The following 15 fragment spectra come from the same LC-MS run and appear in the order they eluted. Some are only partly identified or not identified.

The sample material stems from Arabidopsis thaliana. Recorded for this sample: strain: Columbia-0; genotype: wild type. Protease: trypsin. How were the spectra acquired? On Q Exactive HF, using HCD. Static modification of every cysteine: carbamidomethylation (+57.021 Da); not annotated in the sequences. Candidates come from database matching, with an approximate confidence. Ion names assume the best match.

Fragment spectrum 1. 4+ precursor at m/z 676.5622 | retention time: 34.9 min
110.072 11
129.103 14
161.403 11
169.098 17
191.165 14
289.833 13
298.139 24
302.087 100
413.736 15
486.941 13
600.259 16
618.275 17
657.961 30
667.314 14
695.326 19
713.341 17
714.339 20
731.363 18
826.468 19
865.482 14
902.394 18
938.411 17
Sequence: unassigned

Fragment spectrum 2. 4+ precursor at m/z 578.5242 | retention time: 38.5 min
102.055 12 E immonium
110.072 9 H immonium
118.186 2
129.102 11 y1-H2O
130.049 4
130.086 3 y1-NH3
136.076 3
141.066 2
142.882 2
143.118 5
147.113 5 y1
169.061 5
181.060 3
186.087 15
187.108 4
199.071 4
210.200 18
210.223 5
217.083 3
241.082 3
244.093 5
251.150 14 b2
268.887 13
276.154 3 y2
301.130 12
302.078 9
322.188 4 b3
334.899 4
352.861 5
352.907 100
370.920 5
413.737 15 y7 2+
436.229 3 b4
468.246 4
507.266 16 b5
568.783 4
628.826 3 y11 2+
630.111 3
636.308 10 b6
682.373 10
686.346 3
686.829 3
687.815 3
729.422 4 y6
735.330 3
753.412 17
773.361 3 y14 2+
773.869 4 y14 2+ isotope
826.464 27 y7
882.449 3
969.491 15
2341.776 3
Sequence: LHANAEESSDDVTDPPKVEEK selected as M+1 (99%)
Bond coverage: 11 of 20; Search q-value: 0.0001; Residues whose order the peaks leave open: L1-H2, S8-D10, D11-D14, P16-E19

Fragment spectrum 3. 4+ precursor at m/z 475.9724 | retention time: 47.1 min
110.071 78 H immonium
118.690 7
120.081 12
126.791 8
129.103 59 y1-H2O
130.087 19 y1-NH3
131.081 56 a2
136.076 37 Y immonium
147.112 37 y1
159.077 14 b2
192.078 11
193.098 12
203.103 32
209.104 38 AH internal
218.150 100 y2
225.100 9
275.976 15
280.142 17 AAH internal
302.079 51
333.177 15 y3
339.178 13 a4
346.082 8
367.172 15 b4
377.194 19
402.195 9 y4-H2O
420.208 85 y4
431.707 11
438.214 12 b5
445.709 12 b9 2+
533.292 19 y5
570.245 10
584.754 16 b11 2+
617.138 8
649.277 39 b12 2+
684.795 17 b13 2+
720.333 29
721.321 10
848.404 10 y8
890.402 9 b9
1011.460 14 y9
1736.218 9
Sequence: SAAHASLN[Deamidated]HYDEALSDAK (90%)
Mass error: +0.3 ppm; Bond coverage: 12 of 17; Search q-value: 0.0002; Residues whose order the peaks leave open: S1-A2, A3-H4, S6-H9

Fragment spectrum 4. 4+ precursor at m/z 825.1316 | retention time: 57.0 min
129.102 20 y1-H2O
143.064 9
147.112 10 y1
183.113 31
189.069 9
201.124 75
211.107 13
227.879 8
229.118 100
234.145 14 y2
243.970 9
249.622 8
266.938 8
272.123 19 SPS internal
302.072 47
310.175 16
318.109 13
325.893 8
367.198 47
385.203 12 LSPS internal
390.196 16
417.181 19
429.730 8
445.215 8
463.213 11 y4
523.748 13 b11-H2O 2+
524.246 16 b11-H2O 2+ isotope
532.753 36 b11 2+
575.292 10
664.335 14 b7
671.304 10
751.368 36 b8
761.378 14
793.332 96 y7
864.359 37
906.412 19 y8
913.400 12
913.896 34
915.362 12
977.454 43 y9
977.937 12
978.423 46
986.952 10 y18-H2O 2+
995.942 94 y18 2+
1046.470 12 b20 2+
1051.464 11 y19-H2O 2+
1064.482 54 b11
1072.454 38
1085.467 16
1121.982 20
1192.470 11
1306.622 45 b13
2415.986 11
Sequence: ASPTHGLSPSEIEPDENSKDEVAISQDNDSK selected as M+1 (90%)
Bond coverage: 11 of 30; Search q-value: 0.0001; Residues whose order the peaks leave open: A1-L7, P9-E11, I12-E13, P14-D20, E21-V22, S25-D27, N28-D29

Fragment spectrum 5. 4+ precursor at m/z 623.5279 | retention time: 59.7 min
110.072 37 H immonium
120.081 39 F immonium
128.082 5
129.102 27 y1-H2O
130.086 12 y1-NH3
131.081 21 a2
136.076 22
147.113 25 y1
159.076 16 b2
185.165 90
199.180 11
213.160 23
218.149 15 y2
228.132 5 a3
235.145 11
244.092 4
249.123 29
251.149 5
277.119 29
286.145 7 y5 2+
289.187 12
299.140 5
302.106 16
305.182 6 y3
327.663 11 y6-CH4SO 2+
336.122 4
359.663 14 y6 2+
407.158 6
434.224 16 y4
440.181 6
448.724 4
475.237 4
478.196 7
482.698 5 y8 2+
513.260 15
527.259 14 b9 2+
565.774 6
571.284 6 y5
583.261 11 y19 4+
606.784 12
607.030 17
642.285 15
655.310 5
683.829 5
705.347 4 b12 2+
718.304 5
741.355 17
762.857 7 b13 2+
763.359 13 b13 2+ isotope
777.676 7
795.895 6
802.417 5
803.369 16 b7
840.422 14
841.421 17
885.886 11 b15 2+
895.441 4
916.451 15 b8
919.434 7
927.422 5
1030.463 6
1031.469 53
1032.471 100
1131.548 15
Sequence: GTPFRDELHINEDMDM[Oxidation]HESAK selected as M+3 (90%) or GTPFRDELHINEDM[Oxidation]DMHESAK selected as M+3 (10%)
These differ only in where the modification sits.
Bond coverage: 12 of 20; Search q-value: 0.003; Residues whose order the peaks leave open: G1-T2, P3-E7, I10-E12, M14-D15

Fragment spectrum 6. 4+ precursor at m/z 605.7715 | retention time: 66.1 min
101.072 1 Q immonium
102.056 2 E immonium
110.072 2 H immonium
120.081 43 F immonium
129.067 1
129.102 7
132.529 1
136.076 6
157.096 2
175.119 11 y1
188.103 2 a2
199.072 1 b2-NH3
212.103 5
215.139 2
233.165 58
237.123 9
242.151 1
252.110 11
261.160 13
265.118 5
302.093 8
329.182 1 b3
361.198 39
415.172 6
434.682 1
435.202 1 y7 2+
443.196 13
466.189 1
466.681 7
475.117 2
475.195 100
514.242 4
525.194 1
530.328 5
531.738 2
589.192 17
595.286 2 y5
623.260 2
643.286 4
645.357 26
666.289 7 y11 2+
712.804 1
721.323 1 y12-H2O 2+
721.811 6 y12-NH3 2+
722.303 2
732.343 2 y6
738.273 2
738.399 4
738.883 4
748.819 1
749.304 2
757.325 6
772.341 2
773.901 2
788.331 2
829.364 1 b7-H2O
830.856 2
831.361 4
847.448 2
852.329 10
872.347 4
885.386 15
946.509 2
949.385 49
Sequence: NTLQCTEIQGFEEHHGTFDR selected as M+1 (55%) or NTLQCTEIQ[Deamidated]GFEEHHGTFDR (15%) or NTLQ[Deamidated]CTEIQGFEEHHGTFDR (10%)
Either deamidation, or the instrument picked a heavier isotope.

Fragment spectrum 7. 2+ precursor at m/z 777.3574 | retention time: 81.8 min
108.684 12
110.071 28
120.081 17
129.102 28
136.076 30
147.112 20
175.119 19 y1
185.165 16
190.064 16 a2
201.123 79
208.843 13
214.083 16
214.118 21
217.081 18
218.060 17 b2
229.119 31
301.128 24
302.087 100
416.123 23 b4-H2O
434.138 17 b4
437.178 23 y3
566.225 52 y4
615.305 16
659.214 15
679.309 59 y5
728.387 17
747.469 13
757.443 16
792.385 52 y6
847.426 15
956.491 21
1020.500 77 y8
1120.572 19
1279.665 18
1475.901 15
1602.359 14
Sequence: GCSEVDLLLEM[Oxidation]DR selected as M+1 (99%)
Bond coverage: 8 of 12; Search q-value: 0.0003; Residues whose order the peaks leave open: G1-C2, S3-E4, D6-L7, M11-D12

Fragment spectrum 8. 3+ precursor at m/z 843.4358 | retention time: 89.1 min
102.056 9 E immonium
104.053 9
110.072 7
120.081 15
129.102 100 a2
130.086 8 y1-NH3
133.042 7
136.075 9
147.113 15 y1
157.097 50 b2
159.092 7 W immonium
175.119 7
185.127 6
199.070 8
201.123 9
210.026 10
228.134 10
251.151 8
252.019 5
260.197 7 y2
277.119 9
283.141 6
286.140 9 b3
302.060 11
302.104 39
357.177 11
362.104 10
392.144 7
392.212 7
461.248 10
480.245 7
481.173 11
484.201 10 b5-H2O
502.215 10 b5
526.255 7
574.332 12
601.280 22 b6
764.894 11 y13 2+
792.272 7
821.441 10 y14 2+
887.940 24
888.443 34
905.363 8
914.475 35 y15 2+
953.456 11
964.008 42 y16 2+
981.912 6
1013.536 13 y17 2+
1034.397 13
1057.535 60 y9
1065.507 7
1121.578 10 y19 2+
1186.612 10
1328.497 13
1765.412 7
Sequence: GVESEVVWITNQKPVEEDEVIK selected as M+1 (90%)
Bond coverage: 10 of 21; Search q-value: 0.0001; Residues whose order the peaks leave open: G1-V2, S4-E5, T10-K13, P14-V20

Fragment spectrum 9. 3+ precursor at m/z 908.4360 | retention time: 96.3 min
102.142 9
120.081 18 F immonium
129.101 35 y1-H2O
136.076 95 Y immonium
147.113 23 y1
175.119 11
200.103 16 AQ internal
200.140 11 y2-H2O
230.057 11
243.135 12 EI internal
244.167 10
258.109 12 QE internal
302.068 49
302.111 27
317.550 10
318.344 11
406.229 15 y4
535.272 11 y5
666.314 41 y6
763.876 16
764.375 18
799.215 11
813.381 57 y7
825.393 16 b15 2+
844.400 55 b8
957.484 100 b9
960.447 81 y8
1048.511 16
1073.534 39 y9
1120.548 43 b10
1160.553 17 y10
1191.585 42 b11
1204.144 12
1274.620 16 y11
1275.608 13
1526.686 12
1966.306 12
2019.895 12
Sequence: KVSAEEAEIYAQENSLFFMETSAK selected as M+1 (99%)
Bond coverage: 13 of 23; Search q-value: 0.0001; Residues whose order the peaks leave open: K1-E8, Q12-E13, T21-A23

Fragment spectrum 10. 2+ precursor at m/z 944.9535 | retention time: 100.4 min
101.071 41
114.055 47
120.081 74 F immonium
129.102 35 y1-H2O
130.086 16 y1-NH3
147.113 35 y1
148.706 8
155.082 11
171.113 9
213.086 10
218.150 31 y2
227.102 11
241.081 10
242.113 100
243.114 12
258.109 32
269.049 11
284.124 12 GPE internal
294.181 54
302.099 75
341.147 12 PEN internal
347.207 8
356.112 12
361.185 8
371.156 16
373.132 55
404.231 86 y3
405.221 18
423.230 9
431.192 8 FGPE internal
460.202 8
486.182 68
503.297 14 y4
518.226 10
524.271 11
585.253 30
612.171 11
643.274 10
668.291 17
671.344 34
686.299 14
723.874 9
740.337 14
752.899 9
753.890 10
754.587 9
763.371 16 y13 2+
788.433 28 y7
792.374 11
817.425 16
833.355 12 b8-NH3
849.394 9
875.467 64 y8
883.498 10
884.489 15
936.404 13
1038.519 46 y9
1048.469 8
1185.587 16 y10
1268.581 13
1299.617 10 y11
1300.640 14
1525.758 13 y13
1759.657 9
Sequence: GTFGPENFYSGDLVWAK selected as M+1 (99%)
Bond coverage: 10 of 16; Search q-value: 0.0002; Residues whose order the peaks leave open: G1-G4, P5-E6, G11-L13

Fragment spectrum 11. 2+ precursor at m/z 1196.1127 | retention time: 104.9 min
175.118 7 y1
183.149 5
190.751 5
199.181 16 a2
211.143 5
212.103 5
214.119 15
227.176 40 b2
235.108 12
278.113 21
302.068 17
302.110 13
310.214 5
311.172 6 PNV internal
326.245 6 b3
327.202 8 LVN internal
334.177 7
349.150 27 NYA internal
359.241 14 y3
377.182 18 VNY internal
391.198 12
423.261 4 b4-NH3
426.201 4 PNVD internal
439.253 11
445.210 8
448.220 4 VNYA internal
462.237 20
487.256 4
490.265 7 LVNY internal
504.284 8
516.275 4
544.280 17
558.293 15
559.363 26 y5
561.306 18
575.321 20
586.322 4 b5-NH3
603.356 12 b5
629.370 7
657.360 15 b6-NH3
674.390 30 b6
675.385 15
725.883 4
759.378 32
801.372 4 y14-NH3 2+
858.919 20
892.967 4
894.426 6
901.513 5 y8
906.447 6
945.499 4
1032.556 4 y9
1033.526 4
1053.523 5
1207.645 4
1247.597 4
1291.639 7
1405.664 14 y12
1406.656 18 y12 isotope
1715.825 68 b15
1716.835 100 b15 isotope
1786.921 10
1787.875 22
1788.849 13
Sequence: LLVNYAPNVDEEMNIDSLALR selected as M+2 (60%) or LLVNYAPN[Deamidated]VDEEMNIDSLALR selected as M+1 (35%)
Either deamidation, or the instrument picked a heavier isotope.

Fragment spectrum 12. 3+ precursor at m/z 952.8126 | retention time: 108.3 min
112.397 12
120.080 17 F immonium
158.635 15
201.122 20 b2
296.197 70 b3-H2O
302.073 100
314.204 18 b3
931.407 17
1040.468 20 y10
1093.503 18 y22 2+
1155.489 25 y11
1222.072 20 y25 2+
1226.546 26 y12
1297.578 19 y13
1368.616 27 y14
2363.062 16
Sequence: LSLVGTVAFDQALTAAAADGGEAADDHLR selected as M+1 (90%)
Bond coverage: 9 of 28; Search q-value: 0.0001; Residues whose order the peaks leave open: L1-S2, G5-V7, A8-A15, G20-R29

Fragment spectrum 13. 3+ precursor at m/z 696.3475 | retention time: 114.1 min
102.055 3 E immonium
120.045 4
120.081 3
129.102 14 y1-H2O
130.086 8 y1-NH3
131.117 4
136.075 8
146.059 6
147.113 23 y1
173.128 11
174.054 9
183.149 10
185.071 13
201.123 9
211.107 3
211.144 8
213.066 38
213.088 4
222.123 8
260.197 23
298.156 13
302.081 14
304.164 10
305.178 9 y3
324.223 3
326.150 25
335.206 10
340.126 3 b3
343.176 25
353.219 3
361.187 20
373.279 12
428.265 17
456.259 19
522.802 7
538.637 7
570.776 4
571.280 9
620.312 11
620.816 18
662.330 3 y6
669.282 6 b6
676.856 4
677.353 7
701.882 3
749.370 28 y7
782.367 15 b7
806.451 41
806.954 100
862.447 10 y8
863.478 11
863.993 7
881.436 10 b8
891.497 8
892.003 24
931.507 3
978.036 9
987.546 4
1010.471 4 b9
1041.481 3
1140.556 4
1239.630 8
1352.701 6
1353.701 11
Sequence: SDHLSELVENTLSDLEASK (90%)
Mass error: +6.7 ppm; Bond coverage: 10 of 18; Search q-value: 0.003; Residues whose order the peaks leave open: S1-H3, L4-E6, N10-T11, D14-E16, A17-S18

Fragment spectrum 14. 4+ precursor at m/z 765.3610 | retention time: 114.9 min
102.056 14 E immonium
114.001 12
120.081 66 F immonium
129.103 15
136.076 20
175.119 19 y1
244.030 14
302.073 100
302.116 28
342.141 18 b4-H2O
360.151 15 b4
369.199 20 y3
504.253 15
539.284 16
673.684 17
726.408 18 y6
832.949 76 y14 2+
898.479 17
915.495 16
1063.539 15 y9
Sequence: ASSNPM[Oxidation]TNEENAMFLDILHEAPLFGHR selected as M+1 (70%) or ASSNPMTNEENAM[Oxidation]FLDILHEAPLFGHR selected as M+1 (15%)
These differ only in where the modification sits.

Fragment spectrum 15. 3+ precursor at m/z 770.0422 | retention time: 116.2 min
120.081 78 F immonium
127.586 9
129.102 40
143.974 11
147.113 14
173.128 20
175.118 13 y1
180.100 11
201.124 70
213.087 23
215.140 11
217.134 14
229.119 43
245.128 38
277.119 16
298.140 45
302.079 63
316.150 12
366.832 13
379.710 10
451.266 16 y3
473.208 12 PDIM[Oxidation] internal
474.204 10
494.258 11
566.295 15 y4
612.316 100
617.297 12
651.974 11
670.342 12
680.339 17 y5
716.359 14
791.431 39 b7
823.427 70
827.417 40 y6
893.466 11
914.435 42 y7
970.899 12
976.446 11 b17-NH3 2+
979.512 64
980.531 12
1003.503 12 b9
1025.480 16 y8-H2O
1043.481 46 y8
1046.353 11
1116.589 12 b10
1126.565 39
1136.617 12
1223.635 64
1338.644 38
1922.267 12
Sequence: TKFEATLPDIM[Oxidation]ESFNDLYR selected as M+2 (99%)
Bond coverage: 10 of 18; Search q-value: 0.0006; Residues whose order the peaks leave open: T1-L7, P8-D9, L17-Y18